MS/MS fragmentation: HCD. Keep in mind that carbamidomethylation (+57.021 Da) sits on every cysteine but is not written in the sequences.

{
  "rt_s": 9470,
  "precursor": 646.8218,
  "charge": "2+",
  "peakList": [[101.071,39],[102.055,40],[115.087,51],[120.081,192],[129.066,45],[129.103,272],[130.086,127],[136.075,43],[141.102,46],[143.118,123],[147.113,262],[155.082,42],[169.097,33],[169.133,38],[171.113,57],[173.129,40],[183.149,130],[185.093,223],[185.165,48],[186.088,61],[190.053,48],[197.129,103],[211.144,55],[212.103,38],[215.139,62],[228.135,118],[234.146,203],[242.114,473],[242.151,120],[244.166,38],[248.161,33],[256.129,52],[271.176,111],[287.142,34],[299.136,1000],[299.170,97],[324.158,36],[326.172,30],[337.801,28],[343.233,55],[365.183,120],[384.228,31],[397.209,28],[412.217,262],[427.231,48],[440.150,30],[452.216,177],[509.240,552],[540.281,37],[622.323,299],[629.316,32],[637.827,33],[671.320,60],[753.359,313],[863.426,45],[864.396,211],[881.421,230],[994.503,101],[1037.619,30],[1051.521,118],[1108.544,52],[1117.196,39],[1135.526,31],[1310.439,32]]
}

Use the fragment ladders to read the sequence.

The neutral mass calculated from the precursor m/z 646.8218 and charge 2+ is 1291.629 Da.

From a start of water plus a proton (19.018), the y ions read from the C-terminal end:
y1 147.113: +128.095 = K
y2 234.146: +87.033 = S
y3 365.183: +131.037 = M
y4 452.216: +87.033 = S
y5 509.240: +57.024 = G
y6 622.323: +113.083 = L/I
y7 753.359: +131.036 = M
y8 881.421: +128.062 = Q
y9 994.503: +113.082 = L/I
y10 1051.521: +57.018 = G
y11 1108.544: +57.023 = G
Remainder from the last y ion to MH+: 184.09 = a mass that would fit P + S

With a proton (1.007) as the starting point, the b ladder from the N-terminus reads:
b2 185.093: +184.086 = a mass that would fit P + S
b3 242.114: +57.021 = G
b4 299.136: +57.022 = G
b5 412.217: +113.081 = L/I
b6 540.281: +128.064 = Q
b7 671.320: +131.039 = M

Reading, N- to C-terminus: [184.086]GGLQMLGSMSK (unresolved stretches are given as masses). L = Leu or Ile.

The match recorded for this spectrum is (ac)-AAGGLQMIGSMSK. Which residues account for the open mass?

184.086 = (ac)-AA (calculated 184.085)
Total: 1291.626 Da calculated, 1291.629 Da from the precursor.

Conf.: very strong
What each peak is: 101.071 -> Q immonium | 129.066 -> internal AG | 129.103 -> y1-H2O | 130.086 -> y1-NH3 | 143.118 -> internal GL-CO | 147.113 -> y1 | 171.113 -> internal GL | 185.093 -> b2 | 186.088 -> internal AGG | 228.135 -> internal GGL | 234.146 -> y2 | 242.114 -> b3 | 242.151 -> internal LQ | 299.136 -> b4 | 299.170 -> internal GLQ | 365.183 -> y3 | 412.217 -> b5 | 452.216 -> y4 | 509.240 -> y5 | 540.281 -> b6 | 622.323 -> y6 | 637.827 -> parent-H2O^2+ | 671.320 -> b7 | 753.359 -> y7 | 863.426 -> y8-H2O | 864.396 -> y8-NH3 | 881.421 -> y8 | 994.503 -> y9 | 1051.521 -> y10 | 1108.544 -> y11